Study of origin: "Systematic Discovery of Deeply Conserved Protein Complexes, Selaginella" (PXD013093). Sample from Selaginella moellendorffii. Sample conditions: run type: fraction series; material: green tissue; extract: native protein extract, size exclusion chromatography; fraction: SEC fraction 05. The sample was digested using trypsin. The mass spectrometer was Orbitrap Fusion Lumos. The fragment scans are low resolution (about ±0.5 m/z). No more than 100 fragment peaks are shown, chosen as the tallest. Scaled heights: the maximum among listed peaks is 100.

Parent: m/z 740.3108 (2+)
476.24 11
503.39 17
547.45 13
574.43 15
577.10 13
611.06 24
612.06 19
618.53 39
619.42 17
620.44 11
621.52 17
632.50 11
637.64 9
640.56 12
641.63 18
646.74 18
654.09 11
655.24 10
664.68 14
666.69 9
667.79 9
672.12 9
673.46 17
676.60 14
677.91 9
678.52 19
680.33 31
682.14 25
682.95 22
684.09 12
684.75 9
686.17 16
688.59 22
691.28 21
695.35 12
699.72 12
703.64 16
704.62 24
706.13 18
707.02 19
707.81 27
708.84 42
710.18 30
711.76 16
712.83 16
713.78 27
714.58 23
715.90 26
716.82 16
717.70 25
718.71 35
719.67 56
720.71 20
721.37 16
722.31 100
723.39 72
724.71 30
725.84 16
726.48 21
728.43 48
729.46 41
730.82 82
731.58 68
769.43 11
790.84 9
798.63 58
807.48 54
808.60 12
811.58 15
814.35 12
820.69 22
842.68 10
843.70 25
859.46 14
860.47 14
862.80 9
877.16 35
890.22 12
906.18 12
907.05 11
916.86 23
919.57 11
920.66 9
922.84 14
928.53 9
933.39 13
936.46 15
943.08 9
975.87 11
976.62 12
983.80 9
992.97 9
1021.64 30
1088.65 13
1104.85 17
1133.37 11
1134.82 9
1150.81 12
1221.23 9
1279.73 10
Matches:
1. AEEEDVEMAEEAK: 90%
Monoisotopic mass: 1478.6083 Da | Intensity explained: 7% | Cleavages seen: 6 of 12 | Taxon: Selaginella moellendorffii | Precursor neutral mass: 1478.607 Da | Residues the ladder does not order: A1-E2, D5-V6, E7-M8, E11-K13
Assignments:
476.24,y4+
547.45,y5+
807.48,y7+
808.60,y7+ iso1
933.39,b8+
1021.64,y9+
1133.37,b10+
1279.73,y11+